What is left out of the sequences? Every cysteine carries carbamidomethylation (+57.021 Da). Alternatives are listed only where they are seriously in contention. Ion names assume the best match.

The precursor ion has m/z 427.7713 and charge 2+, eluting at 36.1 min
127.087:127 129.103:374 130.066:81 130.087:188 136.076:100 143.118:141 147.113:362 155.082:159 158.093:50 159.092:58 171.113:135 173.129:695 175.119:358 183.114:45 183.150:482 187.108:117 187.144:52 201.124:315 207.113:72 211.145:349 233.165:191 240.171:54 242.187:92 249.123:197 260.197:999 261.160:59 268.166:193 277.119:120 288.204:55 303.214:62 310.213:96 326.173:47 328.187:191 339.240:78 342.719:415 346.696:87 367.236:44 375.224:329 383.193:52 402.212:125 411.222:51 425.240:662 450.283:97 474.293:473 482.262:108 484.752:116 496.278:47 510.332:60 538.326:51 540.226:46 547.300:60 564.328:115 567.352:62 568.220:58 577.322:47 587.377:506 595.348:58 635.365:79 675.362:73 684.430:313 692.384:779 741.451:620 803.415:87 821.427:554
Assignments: 147.113 y1; 260.197 y2; 375.224 y3; 474.293 y4; 587.377 y5; 684.430 y6; 342.719 y6++; 741.451 y7; 171.113 b2; 268.166 b3; 595.348 b6; 129.103 y1-H2O; 130.087 y1-NH3; 242.187 y2-H2O; 143.118 a2; 240.171 a3; 567.352 a6; 310.213 internal-PLV; 328.187 internal-LVD; 367.236 internal-GPLV; 425.240 internal-PLVD; 538.326 internal-PLVDL
Potential peptides:
1. LGPLVDLK [secure]
Theoretical neutral mass: 853.5273 Da
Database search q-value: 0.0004
From protein: Neuronal cell adhesion molecule (NRCAM, Q92823)
Residues: 998-1005
Order taken from the database: none

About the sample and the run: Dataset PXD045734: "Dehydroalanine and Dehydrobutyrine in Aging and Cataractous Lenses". The sample analysed here came from Homo sapiens. Conditions of this sample: material: lens fiber cells; extract: urea-insoluble fraction. Proteolysis was carried out with trypsin. Spectra from Q Exactive, fragmentation method HCD.